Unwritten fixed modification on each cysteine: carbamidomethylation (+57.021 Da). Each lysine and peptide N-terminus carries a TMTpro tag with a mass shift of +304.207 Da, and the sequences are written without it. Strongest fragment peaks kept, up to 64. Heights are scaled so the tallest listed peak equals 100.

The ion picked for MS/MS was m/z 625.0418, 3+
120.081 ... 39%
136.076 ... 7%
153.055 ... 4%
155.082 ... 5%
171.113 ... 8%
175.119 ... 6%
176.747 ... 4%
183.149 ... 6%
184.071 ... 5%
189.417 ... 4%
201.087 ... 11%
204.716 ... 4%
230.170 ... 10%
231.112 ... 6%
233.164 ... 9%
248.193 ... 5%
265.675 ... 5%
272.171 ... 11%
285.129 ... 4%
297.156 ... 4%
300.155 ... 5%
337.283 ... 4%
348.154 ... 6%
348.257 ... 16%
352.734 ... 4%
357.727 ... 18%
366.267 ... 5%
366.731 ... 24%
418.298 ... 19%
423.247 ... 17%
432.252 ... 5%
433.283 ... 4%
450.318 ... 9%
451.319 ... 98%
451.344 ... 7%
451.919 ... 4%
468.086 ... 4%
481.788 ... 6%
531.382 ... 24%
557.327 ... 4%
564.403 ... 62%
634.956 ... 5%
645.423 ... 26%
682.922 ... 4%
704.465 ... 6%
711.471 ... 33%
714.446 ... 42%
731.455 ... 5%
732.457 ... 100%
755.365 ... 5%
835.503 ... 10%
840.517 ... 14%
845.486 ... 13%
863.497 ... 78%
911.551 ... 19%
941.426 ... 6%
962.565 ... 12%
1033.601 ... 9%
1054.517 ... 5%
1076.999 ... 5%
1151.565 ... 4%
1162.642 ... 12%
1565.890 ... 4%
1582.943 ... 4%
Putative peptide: LINSMVAEFLK
Match confidence: 0.99
Molecular formula: C74[13C]14H147N15[15N]4O22S
Calculated monoisotopic mass: 1872.1040 Da
Share of listed intensity explained: 70%
Bond coverage: 10 of 10
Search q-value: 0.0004
Protein match: Adenylyl cyclase-associated protein 2 (Cap2, P52481)
Taxon: Rattus norvegicus
Neutral mass: 1872.104 Da
Stretches of unproven order: none
Assignments:
732.457,b4
451.319,y1
863.497,b5
564.403,y2
714.446,b4-H2O
120.081,imm. F
711.471,y3
645.423,b3
531.382,b2
911.551,y5
418.298,b1
840.517,y4
845.486,b5-H2O
962.565,b6
1162.642,b8
201.087,int AE
835.503,a5
1033.601,b7
171.113,int VA
348.154,int AEF
704.465,a4
300.155,int VAE

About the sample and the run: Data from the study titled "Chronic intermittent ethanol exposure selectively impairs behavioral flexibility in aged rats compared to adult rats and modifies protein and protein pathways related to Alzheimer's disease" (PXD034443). The sample originates from Rattus norvegicus. Sample details: material: hippocampus; time: aged (70 weeks old at start); extract: phosphopeptide enrichment; tmt mix: ethanol gavage and water gavage rats; fraction: 4. Digestion: trypsin. The peptides were measured on Q Exactive HF.